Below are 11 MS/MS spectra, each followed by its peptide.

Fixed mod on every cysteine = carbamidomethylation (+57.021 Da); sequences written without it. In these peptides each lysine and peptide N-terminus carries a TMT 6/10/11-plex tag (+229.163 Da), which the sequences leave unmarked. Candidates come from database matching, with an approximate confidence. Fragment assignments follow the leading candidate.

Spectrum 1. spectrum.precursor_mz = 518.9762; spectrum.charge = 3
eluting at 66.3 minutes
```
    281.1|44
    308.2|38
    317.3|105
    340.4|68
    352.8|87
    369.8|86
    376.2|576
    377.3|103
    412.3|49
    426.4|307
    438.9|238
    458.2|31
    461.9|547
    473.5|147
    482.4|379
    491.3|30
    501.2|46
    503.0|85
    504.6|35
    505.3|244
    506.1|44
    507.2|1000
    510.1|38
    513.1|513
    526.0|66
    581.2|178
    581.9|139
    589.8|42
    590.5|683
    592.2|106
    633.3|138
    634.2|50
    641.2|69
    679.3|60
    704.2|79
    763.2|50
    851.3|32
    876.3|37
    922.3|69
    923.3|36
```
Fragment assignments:
376.2  y1 +K
505.3  y2 +E
592.2  y3 +S
679.3  y4 +S
763.2  b5
438.9  b6²⁺ +L
482.4  b7²⁺ +S
526.0  b8²⁺ +S
590.5  b9²⁺ +E
473.5  b7-H2O²⁺
581.2  b9-H2O²⁺
513.1  p-H2O³⁺
377.3  y1 iso1
506.1  y2 iso1
Sequence: ITFTALSSEK 99%

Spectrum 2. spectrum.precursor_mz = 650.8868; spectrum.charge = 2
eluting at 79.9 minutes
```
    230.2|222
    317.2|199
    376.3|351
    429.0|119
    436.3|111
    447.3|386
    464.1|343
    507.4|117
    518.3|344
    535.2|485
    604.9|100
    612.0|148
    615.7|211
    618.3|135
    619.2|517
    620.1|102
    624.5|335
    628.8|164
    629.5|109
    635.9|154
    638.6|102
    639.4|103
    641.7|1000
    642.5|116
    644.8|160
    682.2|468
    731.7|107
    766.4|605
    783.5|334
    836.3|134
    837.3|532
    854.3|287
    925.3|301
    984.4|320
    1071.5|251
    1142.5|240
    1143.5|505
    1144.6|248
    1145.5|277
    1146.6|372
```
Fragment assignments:
376.3  y1 +K
447.3  y2 +A
518.3  y3 +A
619.2  y4 +T
766.4  y5 +F
837.3  y6 +A
984.4  y7 +F
317.2  b1 +S
464.1  b2 +F
535.2  b3 +A
682.2  b4 +F
783.5  b5 +T
854.3  b6 +A
925.3  b7 +A
836.3  b6-H2O
436.3  a2
507.4  a3
641.7  p-H2O²⁺
620.1  y4 iso1
Sequence: SFAFTAAK 99%

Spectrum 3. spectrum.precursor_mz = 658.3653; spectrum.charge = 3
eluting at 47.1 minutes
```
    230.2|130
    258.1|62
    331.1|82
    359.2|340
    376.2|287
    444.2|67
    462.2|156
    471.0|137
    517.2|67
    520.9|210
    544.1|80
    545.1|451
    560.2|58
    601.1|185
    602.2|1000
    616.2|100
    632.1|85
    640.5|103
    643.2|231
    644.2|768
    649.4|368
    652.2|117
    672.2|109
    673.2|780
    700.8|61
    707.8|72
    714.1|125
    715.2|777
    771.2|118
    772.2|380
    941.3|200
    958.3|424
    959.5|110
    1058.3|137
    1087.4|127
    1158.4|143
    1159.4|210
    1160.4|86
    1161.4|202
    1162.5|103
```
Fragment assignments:
444.2  y4
772.2  y7 +AQE
517.2  y9²⁺ +TC
602.2  y11²⁺ +AV
471.0  b7²⁺
700.8  b11²⁺
640.5  b4-NH3
Sequence: RDGVLAVTCAQEGVIR 90%

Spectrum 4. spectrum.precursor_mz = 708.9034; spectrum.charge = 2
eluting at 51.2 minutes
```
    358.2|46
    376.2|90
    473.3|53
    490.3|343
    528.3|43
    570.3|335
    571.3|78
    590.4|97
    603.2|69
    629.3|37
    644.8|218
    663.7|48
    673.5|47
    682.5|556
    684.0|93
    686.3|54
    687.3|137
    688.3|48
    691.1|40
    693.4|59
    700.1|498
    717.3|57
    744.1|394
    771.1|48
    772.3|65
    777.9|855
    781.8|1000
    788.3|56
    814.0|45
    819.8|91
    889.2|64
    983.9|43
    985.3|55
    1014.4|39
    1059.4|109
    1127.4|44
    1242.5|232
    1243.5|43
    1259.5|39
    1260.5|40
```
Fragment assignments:
603.2  y5
717.3  y6 +N
788.3  y7 +A
889.2  y8 +T
1059.4  y10 +GL
358.2  b1 +Q
528.3  b3 +GL
629.3  b4 +T
1014.4  b8
1127.4  b9 +L
1242.5  b10 +D
771.1  y7-NH3
985.3  y9-NH3
1243.5  b10 iso1
Sequence: QGLTANSLLDR 98%

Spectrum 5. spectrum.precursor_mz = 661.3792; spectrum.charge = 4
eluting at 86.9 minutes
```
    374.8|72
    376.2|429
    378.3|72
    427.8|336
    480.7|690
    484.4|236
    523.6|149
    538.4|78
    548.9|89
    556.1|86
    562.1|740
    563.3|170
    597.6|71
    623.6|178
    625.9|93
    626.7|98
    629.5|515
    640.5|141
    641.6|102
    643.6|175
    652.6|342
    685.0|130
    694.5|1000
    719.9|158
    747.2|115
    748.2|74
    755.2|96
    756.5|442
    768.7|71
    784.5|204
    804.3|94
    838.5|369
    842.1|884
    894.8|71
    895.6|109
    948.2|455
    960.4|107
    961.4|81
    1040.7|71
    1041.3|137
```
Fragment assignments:
376.2  y1 +K
562.1  y2 +W
374.8  y3²⁺ +W
960.4  y5 +PD
480.7  y5²⁺
538.4  y6²⁺ +D
838.5  y9²⁺ +NKE
894.8  y10²⁺ +L
755.2  b5
378.3  b5²⁺
427.8  b6²⁺ +V
484.4  b7²⁺ +L
719.9  b9²⁺ +NK
784.5  b10²⁺ +E
842.1  b11²⁺ +D
948.2  b13²⁺ +PD
1041.3  b14²⁺ +W
961.4  y5 iso1
Sequence: GQIINVLNKEDPDWWK 99%

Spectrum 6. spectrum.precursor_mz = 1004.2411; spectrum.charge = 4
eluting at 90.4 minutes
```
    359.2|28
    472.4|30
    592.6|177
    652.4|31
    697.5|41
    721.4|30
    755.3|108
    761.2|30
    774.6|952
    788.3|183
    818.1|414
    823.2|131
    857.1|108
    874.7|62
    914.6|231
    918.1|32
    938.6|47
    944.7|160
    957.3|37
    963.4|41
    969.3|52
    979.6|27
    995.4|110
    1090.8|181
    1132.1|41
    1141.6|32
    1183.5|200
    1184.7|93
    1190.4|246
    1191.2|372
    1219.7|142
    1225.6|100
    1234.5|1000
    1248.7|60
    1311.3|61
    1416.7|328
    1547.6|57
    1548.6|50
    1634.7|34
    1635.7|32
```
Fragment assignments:
359.2  y3 +SPR
472.4  y4 +L
755.3  y7 +PAD
957.3  y9 +SD
1183.5  y11 +PE
697.5  y13²⁺ +PI
1547.6  y15 +PG
774.6  y15²⁺
1634.7  y16 +S
818.1  y16²⁺
918.1  y18²⁺ +TV
1219.7  y35³⁺
914.6  b14²⁺
1090.8  b18²⁺
1234.5  b21²⁺ +TVS
1311.3  b23²⁺ +PG
1416.7  b25²⁺ +PI
1132.1  b19-H2O²⁺
592.6  y11²⁺ or b9²⁺
857.1  b13²⁺ or y25-H2O³⁺
1225.6  b21-NH3²⁺ or b21-H2O²⁺
1548.6  y15 iso1
1635.7  y16 iso1
Sequence: QAIPESEAEDQERDPPSATVSPGPIPESDPADLSPR 90%

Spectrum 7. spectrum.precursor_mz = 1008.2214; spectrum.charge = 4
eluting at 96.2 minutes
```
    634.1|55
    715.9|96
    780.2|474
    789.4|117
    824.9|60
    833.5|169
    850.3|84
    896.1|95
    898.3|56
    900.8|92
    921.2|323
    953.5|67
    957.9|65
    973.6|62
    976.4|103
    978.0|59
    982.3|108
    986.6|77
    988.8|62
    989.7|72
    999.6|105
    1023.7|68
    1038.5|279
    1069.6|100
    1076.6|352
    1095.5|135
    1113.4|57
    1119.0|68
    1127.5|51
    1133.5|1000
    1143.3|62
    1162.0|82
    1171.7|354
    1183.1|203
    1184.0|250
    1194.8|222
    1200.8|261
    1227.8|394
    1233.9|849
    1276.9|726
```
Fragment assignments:
634.1  y6
833.5  y16²⁺
898.3  y17²⁺ +E
780.2  b11²⁺
1183.1  b18²⁺
976.4  b23³⁺
1038.5  b25³⁺ +DA
1076.6  b26³⁺ +N
1095.5  b27³⁺ +G
Sequence: NCLCPTVSHFIPSSFCVEPDIHVDANGIDSVENA 90%

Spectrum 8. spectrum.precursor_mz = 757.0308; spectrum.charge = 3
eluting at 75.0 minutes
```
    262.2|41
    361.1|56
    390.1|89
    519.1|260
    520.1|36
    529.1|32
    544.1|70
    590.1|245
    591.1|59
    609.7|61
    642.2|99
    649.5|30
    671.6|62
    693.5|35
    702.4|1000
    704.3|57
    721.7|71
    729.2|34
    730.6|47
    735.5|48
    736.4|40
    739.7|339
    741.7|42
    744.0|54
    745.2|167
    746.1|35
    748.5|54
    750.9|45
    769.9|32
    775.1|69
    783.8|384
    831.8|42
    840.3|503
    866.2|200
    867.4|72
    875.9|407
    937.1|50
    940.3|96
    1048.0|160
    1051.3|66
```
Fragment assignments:
262.2  y2 +SR
390.1  y3 +Q
519.1  y4 +E
590.1  y5 +A
866.2  y7 +YL
1051.3  y9 +NA
361.1  b1 +M
529.1  b3 +PA
642.2  b4 +I
729.2  b5 +S
609.7  b9²⁺
702.4  b11²⁺ +NA
783.8  b12²⁺ +Y
840.3  b13²⁺ +L
875.9  b14²⁺ +A
940.3  b15²⁺ +E
1048.0  b17²⁺ +QS
520.1  y4 iso1
591.1  y5 iso1
Sequence: MPAISDQDMNAYLAEQSR 99%

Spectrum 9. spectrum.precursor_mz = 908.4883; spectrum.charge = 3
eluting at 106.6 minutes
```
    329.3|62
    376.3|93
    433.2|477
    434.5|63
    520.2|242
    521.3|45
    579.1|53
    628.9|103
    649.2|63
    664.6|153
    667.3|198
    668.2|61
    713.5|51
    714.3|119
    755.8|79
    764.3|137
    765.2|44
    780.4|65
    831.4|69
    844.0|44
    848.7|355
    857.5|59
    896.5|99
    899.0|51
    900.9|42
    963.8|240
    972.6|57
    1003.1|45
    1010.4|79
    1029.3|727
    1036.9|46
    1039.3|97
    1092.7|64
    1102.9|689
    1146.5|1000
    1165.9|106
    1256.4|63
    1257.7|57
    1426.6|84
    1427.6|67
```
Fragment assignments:
376.3  y1 +K
433.2  y2 +G
520.2  y3 +S
667.3  y4 +F
780.4  y5 +I
1010.4  y7 +TE
329.3  b1 +V
1256.4  b11
628.9  b11²⁺
664.6  b12²⁺ +A
1426.6  b13 +V
714.3  b13²⁺
764.3  b14²⁺ +T
857.5  b15²⁺ +W
972.6  b17²⁺ +TE
1029.3  b18²⁺ +I
1102.9  b19²⁺ +F
1146.5  b20²⁺ +S
1003.1  y17-H2O²⁺
848.7  b15-H2O²⁺
899.0  b16-H2O²⁺
963.8  b17-H2O²⁺ or b17-NH3²⁺
1165.9  b21-H2O²⁺ or b21-NH3²⁺
521.3  y3 iso1
668.2  y4 iso1
1427.6  b13 iso1
Sequence: VPMGSGQEAAVAVTWTEIFSGK 90%

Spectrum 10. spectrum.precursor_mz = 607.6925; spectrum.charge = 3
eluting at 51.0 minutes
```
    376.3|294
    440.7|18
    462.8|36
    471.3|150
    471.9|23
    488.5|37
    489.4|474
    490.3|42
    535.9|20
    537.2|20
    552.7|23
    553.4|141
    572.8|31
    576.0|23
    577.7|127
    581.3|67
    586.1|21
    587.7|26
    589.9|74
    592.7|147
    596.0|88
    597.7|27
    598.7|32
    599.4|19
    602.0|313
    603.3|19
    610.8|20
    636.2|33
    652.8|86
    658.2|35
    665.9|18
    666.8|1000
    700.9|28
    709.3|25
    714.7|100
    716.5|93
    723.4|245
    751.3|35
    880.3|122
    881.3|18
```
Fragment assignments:
376.3  y1 +K
489.4  y2 +I
553.4  y8²⁺
603.3  b3 +EML
716.5  b4 +I
471.3  y2-H2O
666.8  b10²⁺ or y10²⁺
602.0  p-H2O³⁺
Sequence: EMLIGSMLDLIK 98%

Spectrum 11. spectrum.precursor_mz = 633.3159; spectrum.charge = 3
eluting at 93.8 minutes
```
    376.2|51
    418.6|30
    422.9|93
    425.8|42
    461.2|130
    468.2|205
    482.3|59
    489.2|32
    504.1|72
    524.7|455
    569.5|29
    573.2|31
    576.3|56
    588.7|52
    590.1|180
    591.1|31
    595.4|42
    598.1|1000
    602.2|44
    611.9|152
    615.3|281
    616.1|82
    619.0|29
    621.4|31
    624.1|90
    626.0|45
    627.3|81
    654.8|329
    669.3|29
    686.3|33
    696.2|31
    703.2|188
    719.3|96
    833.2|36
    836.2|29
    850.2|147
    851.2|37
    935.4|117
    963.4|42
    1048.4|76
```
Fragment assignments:
461.2  y4
590.1  y5 +E
703.2  y6 +I
850.2  y7 +F
425.8  y7²⁺
963.4  y8 +L
482.3  y8²⁺
611.9  y10²⁺ +CV
836.2  b5
935.4  b6 +V
468.2  b6²⁺
1048.4  b7 +L
524.7  b7²⁺
598.1  b8²⁺ +F
654.8  b9²⁺ +I
719.3  b10²⁺ +E
627.3  p-H2O³⁺
591.1  y5 iso1
851.2  y7 iso1
Sequence: SDPFCVLFIEDNGR 99%

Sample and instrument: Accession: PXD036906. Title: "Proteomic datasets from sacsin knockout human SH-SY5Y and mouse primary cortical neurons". Sample origin: Mus musculus. Proteins were subjected to digestion with trypsin. The fragments were produced by CID. Fragment m/z values are accurate only to about 0.5.